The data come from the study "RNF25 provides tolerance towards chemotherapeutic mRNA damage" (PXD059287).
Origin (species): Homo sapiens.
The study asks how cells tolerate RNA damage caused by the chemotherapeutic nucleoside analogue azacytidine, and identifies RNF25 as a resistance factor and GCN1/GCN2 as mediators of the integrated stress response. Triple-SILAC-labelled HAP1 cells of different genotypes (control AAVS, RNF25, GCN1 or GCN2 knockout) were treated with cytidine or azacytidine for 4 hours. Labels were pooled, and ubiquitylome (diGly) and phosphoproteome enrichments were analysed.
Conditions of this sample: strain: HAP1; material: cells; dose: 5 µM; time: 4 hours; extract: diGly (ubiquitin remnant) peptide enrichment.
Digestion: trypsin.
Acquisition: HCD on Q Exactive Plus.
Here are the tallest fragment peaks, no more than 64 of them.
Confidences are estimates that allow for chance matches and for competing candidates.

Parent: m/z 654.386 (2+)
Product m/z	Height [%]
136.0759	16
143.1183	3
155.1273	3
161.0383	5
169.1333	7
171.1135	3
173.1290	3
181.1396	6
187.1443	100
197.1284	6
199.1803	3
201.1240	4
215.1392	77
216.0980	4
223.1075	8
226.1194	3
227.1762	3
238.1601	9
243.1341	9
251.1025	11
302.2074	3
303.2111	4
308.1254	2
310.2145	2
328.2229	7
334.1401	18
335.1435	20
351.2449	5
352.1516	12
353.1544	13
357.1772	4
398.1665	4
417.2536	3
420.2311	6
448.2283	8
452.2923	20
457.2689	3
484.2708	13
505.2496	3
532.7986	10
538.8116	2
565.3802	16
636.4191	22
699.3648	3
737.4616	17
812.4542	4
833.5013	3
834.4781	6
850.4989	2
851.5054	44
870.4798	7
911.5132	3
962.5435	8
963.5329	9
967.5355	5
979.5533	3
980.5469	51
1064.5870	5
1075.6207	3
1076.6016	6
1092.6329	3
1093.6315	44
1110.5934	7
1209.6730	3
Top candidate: TLLENTAITIGR(+6) [99%]
Mods: a heavy SILAC label on R12; Monoisotopic mass: 1306.7552 Da; Intensity explained: 68%; Species: Homo sapiens; Neutral mass: 1306.757 Da; Order not shown by the fragments: T1-L2
Explained peaks: {"y1": 181.1396, "y2": 238.1601, "y3": 351.2449, "y4": 452.2923, "y5": 565.3802, "y6": 636.4191, "y7": 737.4616, "y8": 851.5054, "y9": 980.5469, "y10": 1093.6315, "b2": 215.1392, "b3": 328.2229, "b4": 457.2689, "y8-H2O": 833.5013, "y8-NH3": 834.4781, "y8-H2O++": 417.2536, "y9-H2O": 962.5435, "y10-H2O": 1075.6207, "y10-NH3": 1076.6016, "y10-NH3++": 538.8116, "b2-H2O": 197.1284, "b3-H2O": 310.2145, "a2": 187.1443, "int. IG-CO": 143.1183, "int. IG": 171.1135, "int. LL-CO": 199.1803, "int. NT": 216.0980, "int. LL": 227.1762, "int. LE": 243.1341, "int. LEN": 357.1772}